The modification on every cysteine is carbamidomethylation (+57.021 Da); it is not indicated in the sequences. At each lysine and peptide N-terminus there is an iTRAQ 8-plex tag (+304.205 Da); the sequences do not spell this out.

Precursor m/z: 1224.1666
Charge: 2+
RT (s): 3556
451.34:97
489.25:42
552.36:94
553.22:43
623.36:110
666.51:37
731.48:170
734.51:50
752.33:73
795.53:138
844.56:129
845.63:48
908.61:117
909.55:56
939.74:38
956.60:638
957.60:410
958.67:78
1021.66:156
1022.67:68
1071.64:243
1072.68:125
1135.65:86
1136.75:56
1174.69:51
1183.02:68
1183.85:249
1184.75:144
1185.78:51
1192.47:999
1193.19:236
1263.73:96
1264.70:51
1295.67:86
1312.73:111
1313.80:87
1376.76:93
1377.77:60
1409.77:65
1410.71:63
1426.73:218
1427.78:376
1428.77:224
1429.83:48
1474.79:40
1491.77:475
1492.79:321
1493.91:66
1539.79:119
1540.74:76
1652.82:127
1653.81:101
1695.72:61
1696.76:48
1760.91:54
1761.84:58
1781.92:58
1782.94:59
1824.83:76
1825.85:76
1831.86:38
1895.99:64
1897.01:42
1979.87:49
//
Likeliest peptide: TM(ox)LELLNQLDGFEATK
ID confidence: almost certain, 99%
Close rivals: none
Mods: oxidation on M2
Formula: C94[13C]14H179N25[15N]2O34S
Precursor error: -2.1 ppm
Matched intensity: 60%
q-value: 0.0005
Protein: 26S proteasome regulatory subunit 8 (Psmc5, P62198)
Position in protein: 272-287
Observed mass: 2446.319 Da
Order taken from the database: T1-L3, G11-F12
Fragment annotation: y(6) (956.60), b(10) (1491.77), y(6) M+1 (957.60), b(10) M+1 (1492.79), y(7) (1071.64), y(10) (1426.73), b(6) (1021.66), b(4) (795.53), y(12) (1652.82), y(7) M+1 (1072.68), y(11) (1539.79), b(5) (908.61), y(9) (1312.73), y(3) (623.36), y(12) M+1 (1653.81), y(1) (451.34), b(8) (1263.73), y(2) (552.36), b(9) (1376.76), y(9) M+1 (1313.80), b(7) (1135.65), y(9)-NH3 (1295.67), b(13) (1824.83), b(13) M+1 (1825.85), y(11) M+1 (1540.74), y(4) (752.33), b(6) M+1 (1022.67), y(10)-NH3 (1409.77), b(14) (1895.99), y(10)-NH3 M+1 (1410.71), b(9) M+1 (1377.77), y(13) M+1 (1782.94), y(13) (1781.92), b(5) M+1 (909.55), b(7) M+1 (1136.75), b(8) M+1 (1264.70), y(4)-H2O (734.51), b(14) M+1 (1897.01), b(10)-NH3 (1474.79), b(3) (666.51)

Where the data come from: Origin (species): Rattus rattus. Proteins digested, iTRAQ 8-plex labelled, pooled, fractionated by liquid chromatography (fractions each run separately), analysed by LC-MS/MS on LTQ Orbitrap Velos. Conditions of this sample: material: INS-1E insulinoma cells; strain: INS-1E. The protease here was trypsin. Instrument used: LTQ Orbitrap Velos. Fragmentation used: CID. Fragments were measured at unit resolution, so match them within 0.5 m/z.